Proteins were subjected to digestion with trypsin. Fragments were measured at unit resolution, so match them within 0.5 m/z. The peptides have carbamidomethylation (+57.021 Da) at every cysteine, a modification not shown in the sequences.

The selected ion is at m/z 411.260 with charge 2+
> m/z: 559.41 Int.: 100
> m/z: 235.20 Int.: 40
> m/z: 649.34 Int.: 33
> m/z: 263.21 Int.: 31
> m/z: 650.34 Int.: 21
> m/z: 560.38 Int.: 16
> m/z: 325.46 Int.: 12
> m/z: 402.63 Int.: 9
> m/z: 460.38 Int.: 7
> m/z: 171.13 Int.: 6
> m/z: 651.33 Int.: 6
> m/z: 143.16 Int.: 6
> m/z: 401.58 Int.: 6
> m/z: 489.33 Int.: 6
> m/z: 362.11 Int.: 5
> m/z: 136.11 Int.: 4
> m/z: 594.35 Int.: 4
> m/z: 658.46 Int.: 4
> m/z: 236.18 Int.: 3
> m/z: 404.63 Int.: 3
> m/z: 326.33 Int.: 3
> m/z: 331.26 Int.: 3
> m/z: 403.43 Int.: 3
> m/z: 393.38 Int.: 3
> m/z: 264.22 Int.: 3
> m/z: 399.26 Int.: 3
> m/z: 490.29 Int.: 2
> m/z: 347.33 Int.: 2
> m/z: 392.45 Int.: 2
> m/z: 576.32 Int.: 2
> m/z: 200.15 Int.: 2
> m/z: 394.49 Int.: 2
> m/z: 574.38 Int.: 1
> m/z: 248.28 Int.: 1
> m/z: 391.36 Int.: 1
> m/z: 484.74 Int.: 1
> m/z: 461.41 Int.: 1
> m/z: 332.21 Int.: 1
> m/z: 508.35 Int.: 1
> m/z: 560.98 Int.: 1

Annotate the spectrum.
ion	m/z
y3	347.33
y4	460.38
y5	559.41
y6	658.46
b2	263.21
b3	362.11
b5	574.38
a2	235.20
precursor-H2O++	402.63
y4 isotope	461.41
y5 isotope	560.38

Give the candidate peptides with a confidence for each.
YVVLVTK
Reliability: high, 99%